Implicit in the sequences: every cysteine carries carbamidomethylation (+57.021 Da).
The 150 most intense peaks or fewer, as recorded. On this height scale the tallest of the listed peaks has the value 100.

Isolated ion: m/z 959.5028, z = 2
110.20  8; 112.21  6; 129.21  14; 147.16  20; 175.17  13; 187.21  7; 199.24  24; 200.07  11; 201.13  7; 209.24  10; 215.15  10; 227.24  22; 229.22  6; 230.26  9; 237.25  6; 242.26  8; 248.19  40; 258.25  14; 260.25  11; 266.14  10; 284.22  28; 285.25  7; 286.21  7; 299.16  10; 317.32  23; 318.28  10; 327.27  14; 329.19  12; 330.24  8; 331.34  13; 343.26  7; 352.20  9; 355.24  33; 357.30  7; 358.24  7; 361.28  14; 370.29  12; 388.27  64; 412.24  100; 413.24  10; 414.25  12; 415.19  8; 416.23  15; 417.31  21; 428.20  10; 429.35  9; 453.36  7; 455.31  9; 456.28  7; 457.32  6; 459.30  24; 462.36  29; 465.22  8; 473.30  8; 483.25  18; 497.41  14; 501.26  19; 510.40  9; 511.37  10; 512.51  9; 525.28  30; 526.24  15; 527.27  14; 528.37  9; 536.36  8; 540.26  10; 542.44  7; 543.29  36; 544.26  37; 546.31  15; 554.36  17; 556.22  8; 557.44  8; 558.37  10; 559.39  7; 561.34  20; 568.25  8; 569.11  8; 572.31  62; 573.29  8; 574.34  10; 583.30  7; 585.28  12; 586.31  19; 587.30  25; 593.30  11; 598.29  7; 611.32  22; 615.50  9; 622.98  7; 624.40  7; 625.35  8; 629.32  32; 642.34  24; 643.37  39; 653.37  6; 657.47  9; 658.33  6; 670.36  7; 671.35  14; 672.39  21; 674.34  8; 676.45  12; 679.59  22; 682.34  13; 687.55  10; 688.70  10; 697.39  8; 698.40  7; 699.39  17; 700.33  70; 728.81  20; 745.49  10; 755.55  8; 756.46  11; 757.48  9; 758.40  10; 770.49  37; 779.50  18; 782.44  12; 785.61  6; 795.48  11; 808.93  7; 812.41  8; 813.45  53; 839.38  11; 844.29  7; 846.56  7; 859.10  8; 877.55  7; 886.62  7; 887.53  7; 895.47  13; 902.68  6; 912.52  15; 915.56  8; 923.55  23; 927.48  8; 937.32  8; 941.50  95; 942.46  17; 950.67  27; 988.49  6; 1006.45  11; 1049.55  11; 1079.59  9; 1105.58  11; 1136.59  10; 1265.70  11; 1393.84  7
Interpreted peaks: 110.20 = H immonium, 112.21 = a1, 147.16 = y1, 199.24 = a2, 209.24 = b2-H2O, 227.24 = b2, 248.19 = y2, 266.14 = b3-H2O, 284.22 = b3, 327.27 = a4, 343.26 = y3-H2O, 355.24 = b4, 361.28 = y3, 412.24 = b5, 413.24 = b5 M+1, 462.36 = y4, 497.41 = a6, 525.28 = b6, 561.34 = y5, 624.40 = y11-H2O++, 625.35 = a7, 653.37 = b7, 676.45 = y6, 697.39 = y12++, 782.44 = b8, 795.48 = y7-H2O, 813.45 = y7, 846.56 = y16++, 912.52 = y8, 950.67 = prec-H2O++, 988.49 = b10-H2O, 1006.45 = b10, 1049.55 = y9, 1105.58 = b11, 1136.59 = y10, 1265.70 = y11, 1393.84 = y12
Likeliest peptide: (+26)-ISGAGIQESHVHDVTITK [90%]
Modified residues: an acetaldehyde adduct on the N-terminus | Precursor mass error: -2.4 ppm | Cleavages seen: 16 of 17 | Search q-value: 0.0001 | Neutral mass: 1916.991 Da

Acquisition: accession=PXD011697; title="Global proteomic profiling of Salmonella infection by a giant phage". Conditions of this sample: organism: Salmonella enterica serovar Typhimurium; material: cells; medium: M9CA medium with glucose. The peptides come from proteins digested with trypsin. Tandem mass spectra were obtained on Orbitrap Fusion Lumos. Fragments were measured at unit resolution, so match them within 0.5 m/z.